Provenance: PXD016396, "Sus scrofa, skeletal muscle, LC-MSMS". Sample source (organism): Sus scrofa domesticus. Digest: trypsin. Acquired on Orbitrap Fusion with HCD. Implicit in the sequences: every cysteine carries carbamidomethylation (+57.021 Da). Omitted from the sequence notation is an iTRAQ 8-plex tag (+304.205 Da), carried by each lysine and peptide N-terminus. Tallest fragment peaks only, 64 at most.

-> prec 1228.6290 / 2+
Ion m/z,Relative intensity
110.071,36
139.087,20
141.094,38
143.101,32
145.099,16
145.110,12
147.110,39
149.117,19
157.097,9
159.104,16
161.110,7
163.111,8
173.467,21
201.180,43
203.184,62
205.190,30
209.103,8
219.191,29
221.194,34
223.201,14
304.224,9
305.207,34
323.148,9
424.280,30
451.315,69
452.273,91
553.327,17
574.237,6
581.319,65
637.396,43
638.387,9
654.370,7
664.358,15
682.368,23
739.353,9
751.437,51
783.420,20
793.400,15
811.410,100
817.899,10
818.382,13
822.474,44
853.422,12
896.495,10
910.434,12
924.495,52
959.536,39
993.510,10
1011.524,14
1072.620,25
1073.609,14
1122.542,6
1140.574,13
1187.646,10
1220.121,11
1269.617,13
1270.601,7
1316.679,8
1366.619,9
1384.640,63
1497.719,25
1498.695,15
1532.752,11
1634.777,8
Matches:
#1 FETEISEEDIHANWK: 99%
Modifications: only the fixed ones | Error: -1.9 ppm | Share of listed intensity explained: 64% | Precursor neutral mass: 2455.243 Da
Fragment assignments:
mz,ion
451.32,y(1)
637.40,y(2)
751.44,y(3)
822.47,y(4)
959.54,y(5)
1072.62,y(6)
1187.65,y(7)
1316.68,y(8)
1532.75,y(10)
452.27,b(1)
581.32,b(2)
682.37,b(3)
811.41,b(4)
924.50,b(5)
1011.52,b(6)
1140.57,b(7)
1269.62,b(8)
1384.64,b(9)
1497.72,b(10)
1634.78,b(11)
817.90,b(11)^2
853.42,b(12)^2
910.43,b(13)^2
664.36,b(3)-H2O
793.40,b(4)-H2O
993.51,b(6)-H2O
1122.54,b(7)-H2O
1366.62,b(9)-H2O
424.28,a(1)
553.33,a(2)
654.37,a(3)
783.42,a(4)
896.50,a(5)
1220.12,p-NH3^2
209.10,int(HA)
323.15,int(HAN)
110.07,H immonium